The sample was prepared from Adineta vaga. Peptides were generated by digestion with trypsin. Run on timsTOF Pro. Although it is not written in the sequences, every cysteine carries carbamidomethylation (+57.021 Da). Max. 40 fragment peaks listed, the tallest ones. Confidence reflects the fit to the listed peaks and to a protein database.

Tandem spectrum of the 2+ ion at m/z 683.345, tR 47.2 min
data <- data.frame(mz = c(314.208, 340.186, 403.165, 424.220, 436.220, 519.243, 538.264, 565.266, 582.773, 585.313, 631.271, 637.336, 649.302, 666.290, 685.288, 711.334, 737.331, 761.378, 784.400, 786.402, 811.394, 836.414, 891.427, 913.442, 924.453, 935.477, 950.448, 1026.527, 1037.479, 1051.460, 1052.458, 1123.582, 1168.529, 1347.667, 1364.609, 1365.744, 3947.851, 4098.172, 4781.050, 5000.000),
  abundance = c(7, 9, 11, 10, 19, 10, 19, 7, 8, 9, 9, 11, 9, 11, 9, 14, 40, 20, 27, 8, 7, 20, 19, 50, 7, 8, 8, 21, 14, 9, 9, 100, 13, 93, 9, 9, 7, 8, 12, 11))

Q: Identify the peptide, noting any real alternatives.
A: QNPIEFVNYNK (almost certain, 99%)

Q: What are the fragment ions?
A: 340.186 is internal-PIE | 424.220 is y3 | 436.220 is b4-NH3 | 538.264 is y4 | 565.266 is b5-NH3 | 637.336 is y5 | 784.400 is y6 | 811.394 is b7-NH3 | 913.442 is y7 | 924.453 is b8-H2O | 1026.527 is y8 | 1123.582 is y9

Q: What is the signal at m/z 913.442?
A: That's y7 at m/z 913.442, in other words the last 7 residues (EFVNYNK), charge 1+.

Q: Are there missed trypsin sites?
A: No, none.

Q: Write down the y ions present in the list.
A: y3, y4, y5, y6, y7, y8 and y9.